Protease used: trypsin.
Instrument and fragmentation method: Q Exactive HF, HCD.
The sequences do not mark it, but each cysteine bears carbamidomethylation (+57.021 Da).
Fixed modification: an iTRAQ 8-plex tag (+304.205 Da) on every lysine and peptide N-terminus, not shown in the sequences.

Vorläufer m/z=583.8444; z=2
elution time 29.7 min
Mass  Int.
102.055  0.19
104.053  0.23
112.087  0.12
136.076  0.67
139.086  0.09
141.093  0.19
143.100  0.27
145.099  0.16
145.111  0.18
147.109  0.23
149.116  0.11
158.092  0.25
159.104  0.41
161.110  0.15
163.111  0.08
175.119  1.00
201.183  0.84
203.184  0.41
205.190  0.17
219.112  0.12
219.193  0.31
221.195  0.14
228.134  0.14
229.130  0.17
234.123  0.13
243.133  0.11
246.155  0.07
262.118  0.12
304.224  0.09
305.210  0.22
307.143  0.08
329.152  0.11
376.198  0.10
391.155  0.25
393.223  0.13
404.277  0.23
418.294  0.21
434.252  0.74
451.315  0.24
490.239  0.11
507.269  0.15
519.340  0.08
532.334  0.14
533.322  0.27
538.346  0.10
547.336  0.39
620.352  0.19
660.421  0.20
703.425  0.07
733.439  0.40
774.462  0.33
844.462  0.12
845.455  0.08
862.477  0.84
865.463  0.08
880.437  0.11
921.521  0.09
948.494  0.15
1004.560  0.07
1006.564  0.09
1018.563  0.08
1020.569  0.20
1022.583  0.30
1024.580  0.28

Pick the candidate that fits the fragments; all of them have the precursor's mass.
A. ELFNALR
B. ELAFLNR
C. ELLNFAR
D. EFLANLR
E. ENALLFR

Option: C; peptide: ELLNFAR. A count of matched b and y ions gives 5 for A, 5 for B, 11 for C, 3 for D and 3 for E.

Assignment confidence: confident, 99%
Assigned peaks:
- 102.055: E immonium
- 112.087: R-17 immonium
- 158.092: y1-17
- 175.119: y1
- 229.130: y2-17
- 246.155: y2
- 305.210: intact tag
- 376.198: y3-17
- 393.223: y3
- 434.252: b1
- 490.239: y4-17
- 507.269: y4
- 519.340: a2
- 547.336: b2
- 620.352: y5
- 660.421: b3
- 733.439: y6
- 774.462: b4
- 921.521: b5